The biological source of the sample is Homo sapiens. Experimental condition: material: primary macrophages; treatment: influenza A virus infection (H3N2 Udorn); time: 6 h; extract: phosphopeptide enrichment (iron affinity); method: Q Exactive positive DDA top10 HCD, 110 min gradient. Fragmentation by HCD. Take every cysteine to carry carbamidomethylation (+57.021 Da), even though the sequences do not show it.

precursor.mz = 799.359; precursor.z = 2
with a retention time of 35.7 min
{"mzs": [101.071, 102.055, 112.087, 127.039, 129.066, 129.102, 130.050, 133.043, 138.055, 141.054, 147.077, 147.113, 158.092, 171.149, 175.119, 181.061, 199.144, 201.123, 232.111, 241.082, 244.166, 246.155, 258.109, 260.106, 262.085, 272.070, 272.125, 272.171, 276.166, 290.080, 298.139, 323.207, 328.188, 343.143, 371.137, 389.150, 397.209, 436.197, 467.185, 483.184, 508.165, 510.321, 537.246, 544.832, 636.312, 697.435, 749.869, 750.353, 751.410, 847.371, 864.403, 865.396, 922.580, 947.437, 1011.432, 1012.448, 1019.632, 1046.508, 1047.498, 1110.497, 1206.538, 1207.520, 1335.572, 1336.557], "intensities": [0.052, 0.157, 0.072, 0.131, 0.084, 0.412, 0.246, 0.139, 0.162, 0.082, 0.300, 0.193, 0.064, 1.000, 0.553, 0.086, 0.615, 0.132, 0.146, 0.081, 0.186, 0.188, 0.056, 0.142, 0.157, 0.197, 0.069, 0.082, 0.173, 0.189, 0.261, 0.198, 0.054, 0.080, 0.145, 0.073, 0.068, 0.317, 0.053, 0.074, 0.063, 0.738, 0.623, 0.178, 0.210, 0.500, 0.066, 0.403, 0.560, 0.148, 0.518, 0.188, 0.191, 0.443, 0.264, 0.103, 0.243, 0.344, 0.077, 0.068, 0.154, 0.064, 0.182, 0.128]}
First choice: VVECVM(+15.99)NNVTCTR
Certainty: 0.99
Modified residues: oxidation on M6 | Molecular formula: C62H108N20O23S3 | Intensity explained: 48% | Source protein: Fatty acid-binding protein 5 (FABP5, Q01469) | Protein positions: 117-129 | Measured neutral mass: 1596.703 Da
Peak assignments:
ion	m/z
immonium E	102.055
immonium R-17	112.087
immonium C(cam)	133.043
y1-17	158.092
a2	171.149
y1	175.119
b2	199.144
y2	276.166
b3	328.188
int. VEC-18	371.137
int. VEC	389.150
y3	436.197
y4	537.246
y5	636.312
y6	750.353
y7-17	847.371
y7	864.403
y8-64	947.437
y8	1011.432
y9-64	1046.508
y9	1110.497
y10-64	1206.538
y11-64	1335.572